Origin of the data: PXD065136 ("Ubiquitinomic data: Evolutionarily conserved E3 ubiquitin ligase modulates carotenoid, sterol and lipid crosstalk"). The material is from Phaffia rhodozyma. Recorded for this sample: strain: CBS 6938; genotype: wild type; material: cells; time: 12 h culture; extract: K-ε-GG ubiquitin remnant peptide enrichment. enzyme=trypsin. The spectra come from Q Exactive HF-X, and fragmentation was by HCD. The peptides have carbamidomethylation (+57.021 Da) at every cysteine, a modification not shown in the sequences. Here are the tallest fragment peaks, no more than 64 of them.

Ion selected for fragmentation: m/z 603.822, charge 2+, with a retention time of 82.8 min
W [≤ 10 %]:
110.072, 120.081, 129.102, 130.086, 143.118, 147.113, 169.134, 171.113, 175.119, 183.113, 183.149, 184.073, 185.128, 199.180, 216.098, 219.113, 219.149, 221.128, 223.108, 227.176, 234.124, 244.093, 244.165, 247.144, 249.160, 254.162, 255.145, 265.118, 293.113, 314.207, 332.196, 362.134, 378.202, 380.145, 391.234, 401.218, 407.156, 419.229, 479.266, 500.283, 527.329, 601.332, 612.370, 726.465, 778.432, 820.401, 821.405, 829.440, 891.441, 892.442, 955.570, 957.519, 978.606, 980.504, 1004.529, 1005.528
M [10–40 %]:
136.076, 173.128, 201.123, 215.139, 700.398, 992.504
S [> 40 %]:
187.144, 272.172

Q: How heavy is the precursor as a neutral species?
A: Applying (m/z − 1.00728) × 2 yields 1205.629 Da.

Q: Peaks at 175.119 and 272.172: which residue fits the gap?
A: Between the peaks lies a gap of 97.053, matching proline (P), for which the residue mass is 97.053.

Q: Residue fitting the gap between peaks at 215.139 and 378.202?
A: A residue mass of 163.063, that of tyrosine (Y), matches the observed gap of 163.063.

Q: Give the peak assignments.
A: 175.119 [y1+]; 272.172 [y2+]; 500.283 [y4+]; 700.398 [y6+]; 829.440 [y7+]; 992.504 [y8+]; 215.139 [b2+]; 378.202 [b3+]; 254.162 [y2-H2O+]; 255.145 [y2-NH3+]; 187.144 [a2+]; 173.128 [internal-SL-CO]; 183.113 [internal-SL-H2O]; 199.180 [internal-LL-CO]; 201.123 [internal-SL]; 227.176 [internal-LL]; 265.118 [internal-YE-CO]; 293.113 [internal-YE]; 314.207 [internal-SLL]; 362.134 [internal-YES-H2O]; 380.145 [internal-YES]; 136.076 [imm Y]

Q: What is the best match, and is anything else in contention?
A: TLYESLLDPR
P(correct): 99%

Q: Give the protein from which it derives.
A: CAATT-binding transcription factor/60S ribosomal subunit biogenesis protein (A0A0F7SGL5), residues 658 to 667.

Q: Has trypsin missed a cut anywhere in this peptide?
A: No missed cleavages.